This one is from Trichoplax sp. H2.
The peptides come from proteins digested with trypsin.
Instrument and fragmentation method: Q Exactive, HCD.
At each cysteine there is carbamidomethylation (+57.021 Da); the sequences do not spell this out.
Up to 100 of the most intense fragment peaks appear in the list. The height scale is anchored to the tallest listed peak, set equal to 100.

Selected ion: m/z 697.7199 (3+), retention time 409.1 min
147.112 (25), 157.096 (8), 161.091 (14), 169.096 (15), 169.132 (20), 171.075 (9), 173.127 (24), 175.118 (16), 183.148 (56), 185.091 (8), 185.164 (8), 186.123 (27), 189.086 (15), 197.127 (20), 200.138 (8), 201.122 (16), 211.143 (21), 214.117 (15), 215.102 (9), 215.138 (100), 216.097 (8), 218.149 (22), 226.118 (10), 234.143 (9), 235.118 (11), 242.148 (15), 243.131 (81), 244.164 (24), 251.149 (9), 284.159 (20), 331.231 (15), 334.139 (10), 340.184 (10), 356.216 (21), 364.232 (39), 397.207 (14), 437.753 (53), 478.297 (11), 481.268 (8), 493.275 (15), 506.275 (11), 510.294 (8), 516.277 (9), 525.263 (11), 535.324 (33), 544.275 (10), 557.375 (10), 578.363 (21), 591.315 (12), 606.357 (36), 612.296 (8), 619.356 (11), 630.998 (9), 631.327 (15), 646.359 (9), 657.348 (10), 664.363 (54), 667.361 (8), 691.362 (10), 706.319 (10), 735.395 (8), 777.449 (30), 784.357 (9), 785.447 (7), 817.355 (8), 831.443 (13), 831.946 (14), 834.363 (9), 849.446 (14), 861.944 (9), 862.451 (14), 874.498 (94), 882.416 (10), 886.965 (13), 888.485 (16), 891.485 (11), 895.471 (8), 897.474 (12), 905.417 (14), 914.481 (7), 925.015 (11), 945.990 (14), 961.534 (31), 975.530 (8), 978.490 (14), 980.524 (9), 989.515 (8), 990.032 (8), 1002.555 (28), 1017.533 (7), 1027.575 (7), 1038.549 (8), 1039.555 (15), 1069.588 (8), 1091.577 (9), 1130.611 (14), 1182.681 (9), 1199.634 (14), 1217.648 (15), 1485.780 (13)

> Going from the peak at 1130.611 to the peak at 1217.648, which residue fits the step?
Peak-to-peak difference 87.037; matches serine (S), residue mass 87.032.

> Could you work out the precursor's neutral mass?
2090.138 Da, which is the difference m/z − 1.00728 multiplied by 3.

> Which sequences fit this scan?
{"IELLHPLGEQSPIEGFLAK": "99%"}

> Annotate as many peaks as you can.
y1: 147.11
y2: 218.15
y3: 331.23
y4: 478.30
y5: 535.32
y6: 664.36
y7: 777.45
y8: 874.50
y8 2+: 437.75
y9: 961.53
y9 2+: 481.27
y14: 1485.78
y17 2+: 925.02
b2: 243.13
b3: 356.22
b5: 606.36
b9: 1002.56
b10: 1130.61
b11: 1217.65
y2-H2O: 200.14
y2-NH3: 201.12
y6-H2O: 646.36
y18-H2O 2+: 980.52
b11-H2O: 1199.63
a2: 215.14
a5: 578.36
int(SP-CO): 157.10
int(PL-CO): 183.15
int(SP): 185.09
int(PL): 211.14
int(QS): 216.10
int(HP): 235.12
int(LH): 251.15
int(EGF): 334.14
int(PIE): 340.18
int(LLH): 364.23
int(PLGE): 397.21
int(ELLH): 493.28
int(PLGEQ): 525.26
int(PIEGF): 544.28
int(PLGEQS): 612.30

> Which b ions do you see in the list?
b2, b3, b5, b9, b10 and b11.

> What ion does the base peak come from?
Identity of m/z 215.138: a2 - the first 2 residues (IE), charge 1+, minus CO.